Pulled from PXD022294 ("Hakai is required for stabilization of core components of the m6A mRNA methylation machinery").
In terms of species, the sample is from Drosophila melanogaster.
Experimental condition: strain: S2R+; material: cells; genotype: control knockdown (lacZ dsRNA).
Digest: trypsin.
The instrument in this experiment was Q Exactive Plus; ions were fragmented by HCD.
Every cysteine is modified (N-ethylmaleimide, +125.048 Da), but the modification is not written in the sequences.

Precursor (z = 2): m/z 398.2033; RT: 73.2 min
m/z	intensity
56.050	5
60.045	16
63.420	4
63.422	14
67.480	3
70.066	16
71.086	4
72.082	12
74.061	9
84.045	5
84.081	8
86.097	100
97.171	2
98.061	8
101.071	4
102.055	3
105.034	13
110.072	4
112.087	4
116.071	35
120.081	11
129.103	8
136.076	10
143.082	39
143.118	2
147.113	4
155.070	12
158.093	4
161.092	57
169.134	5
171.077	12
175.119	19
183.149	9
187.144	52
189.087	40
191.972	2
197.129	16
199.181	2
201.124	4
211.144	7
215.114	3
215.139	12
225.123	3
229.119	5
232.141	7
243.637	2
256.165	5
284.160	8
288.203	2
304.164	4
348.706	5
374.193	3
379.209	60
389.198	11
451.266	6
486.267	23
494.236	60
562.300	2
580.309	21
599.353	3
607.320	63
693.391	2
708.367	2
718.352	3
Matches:
1. STLDFGR, probability 99%
PTMs: none
Elemental formula: C34H54N10O12
Monoisotopic mass: 794.3923 Da
Mass error: -0.3 ppm
Intensity explained: 64%
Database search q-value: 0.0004
Precursor neutral mass: 794.392 Da
Order taken from the database: none
Matched peaks: 86.097 = Imm-L/I | 607.320 = y5 | 379.209 = y3 | 494.236 = y4 | 161.092 = a2 | 187.144 = int. TL-CO | 189.087 = b2 | 175.119 = y1 | 60.045 = a1 | 197.129 = int. TL-H2O | 215.139 = int. TL | 171.077 = b2-H2O | 389.198 = precursor-H2O++ | 120.081 = Imm-F | 74.061 = Imm-T | 284.160 = b3-H2O | 232.141 = y2 | 229.119 = int. LD | 158.093 = y1-NH3 | 112.087 = Imm-R-NH3 | 304.164 = y5++ | 201.124 = int. LD-CO | 215.114 = y2-NH3 | 708.367 = y6